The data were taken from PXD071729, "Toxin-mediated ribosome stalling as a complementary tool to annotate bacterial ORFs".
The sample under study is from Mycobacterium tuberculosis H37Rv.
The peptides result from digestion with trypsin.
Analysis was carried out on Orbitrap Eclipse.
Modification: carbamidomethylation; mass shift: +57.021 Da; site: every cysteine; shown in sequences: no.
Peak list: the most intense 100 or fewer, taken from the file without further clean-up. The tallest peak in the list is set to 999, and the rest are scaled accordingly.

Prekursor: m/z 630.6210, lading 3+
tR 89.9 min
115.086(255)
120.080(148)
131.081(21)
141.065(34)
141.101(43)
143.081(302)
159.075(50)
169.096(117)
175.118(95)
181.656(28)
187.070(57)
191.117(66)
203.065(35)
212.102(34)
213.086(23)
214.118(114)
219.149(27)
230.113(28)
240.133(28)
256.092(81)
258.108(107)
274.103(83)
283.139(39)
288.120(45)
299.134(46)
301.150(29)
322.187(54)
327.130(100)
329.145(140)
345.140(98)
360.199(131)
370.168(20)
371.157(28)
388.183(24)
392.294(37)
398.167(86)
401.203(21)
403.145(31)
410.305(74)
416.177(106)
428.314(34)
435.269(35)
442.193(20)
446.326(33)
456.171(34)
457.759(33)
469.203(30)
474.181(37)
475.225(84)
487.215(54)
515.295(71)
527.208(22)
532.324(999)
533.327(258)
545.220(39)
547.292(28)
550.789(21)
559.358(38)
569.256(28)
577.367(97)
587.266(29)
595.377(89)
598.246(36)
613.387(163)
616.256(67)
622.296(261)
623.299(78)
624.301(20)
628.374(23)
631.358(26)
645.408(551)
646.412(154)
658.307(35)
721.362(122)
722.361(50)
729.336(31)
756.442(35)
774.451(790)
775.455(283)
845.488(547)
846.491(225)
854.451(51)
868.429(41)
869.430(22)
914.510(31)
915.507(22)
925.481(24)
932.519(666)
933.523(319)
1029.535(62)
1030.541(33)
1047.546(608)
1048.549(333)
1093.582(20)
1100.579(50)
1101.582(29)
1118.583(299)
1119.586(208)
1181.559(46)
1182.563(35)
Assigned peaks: 175.118 y1 +R, 360.199 y3 +GQ, 475.225 y4 +D, 622.296 y5 +F, 721.362 y6 +V, 868.429 y7 +F, 1181.559 y10 +PDT, 191.117 a2, 120.080 imm. F, 623.299 y5 iso1, 624.301 y5 iso2, 722.361 y6 iso1, 869.430 y7 iso1, 1182.563 y10 iso1
Proposed peptides:
#1 AFSAACTPDTFVFDGQR: 90%
PTMs: only the fixed ones
Theoretical neutral mass: 1888.8414 Da
Precursor mass error: -0.1 ppm
Intensity explained: 11%
Backbone bonds with an ion: 7 of 16
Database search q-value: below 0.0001
Protein: Conserved protein (Rv1732c, P71990)
Observed mass: 1888.841 Da
Probable second peptide in the scan: AAADSAELPLFR [z=2] - 143.081 b2, 214.118 b3, 322.187 y2, 329.145 b4, 416.177 b5, 435.269 y3, 487.215 b6, 532.324 y4, 616.256 b7, 645.408 y5, 729.336 b8, 774.451 y6, 845.488 y7, 932.519 y8, 1047.546 y9, 1118.583 y10